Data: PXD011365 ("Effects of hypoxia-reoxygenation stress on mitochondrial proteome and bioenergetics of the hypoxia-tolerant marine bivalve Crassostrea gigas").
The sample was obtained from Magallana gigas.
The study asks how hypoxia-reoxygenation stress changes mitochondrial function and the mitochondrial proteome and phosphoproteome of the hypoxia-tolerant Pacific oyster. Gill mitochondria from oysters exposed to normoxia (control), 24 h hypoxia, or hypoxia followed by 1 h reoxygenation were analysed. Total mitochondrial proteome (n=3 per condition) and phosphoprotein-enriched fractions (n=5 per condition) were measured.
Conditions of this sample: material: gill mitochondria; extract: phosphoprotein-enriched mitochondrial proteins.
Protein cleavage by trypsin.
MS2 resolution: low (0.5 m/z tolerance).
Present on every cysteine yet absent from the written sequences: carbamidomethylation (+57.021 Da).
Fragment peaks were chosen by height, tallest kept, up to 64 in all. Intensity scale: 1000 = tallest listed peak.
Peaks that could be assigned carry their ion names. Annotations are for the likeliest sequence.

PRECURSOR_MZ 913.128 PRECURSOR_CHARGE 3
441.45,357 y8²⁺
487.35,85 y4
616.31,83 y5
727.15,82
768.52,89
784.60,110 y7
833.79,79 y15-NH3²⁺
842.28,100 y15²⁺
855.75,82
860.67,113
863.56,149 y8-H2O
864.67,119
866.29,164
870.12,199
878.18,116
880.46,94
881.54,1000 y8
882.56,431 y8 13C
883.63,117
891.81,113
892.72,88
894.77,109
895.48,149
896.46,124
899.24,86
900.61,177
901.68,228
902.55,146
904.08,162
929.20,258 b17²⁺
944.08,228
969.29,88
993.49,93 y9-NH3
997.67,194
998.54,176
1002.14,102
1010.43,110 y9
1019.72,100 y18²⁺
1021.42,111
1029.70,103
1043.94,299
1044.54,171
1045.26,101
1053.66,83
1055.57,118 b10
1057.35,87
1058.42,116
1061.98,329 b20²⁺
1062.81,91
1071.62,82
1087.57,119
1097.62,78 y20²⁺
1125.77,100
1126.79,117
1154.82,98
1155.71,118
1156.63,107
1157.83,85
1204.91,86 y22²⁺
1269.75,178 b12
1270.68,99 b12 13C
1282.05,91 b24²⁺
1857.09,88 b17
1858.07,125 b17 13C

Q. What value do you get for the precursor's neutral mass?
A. 2736.362 Da, i.e. (m/z − 1.00728) × 3.

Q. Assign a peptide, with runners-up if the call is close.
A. TDIVDGVNKITIDNDNEPPAEAIQR, probability 0.99

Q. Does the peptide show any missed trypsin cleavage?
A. 1 found, after K9.